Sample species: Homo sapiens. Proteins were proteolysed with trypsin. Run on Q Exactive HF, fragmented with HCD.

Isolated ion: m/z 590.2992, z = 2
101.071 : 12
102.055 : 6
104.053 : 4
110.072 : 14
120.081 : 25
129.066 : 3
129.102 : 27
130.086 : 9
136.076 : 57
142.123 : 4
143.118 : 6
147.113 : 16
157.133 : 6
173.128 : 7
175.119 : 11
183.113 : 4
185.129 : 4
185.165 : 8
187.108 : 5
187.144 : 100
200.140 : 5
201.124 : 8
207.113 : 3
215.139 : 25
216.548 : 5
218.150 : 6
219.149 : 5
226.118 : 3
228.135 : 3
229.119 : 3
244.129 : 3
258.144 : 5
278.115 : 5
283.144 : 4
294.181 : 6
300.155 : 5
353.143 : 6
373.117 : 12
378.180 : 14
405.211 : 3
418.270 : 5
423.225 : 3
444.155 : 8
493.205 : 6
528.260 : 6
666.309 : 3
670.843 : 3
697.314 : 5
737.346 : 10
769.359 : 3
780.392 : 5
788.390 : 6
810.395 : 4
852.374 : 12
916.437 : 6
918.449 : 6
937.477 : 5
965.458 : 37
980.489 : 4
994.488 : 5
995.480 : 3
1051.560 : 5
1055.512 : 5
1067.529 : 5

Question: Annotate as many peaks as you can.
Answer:
y(1) +K 147.113
y(2) +F 294.181
y(3) +E 423.225
y(5) +NE 666.309
y(6) +A 737.346
y(7) +D 852.374
y(8) +L 965.458
b(2) +TI 215.139
y(1)-H2O 129.102
y(1)-NH3 130.086
y(3)-H2O 405.211
a(2) 187.144
int LD-CO 201.124
int LD 229.119
int LDA 300.155
E immonium 102.055
F immonium 120.081

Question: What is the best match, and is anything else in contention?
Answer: TILDANEEFK (very strong, 99%)

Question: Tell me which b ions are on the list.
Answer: b2.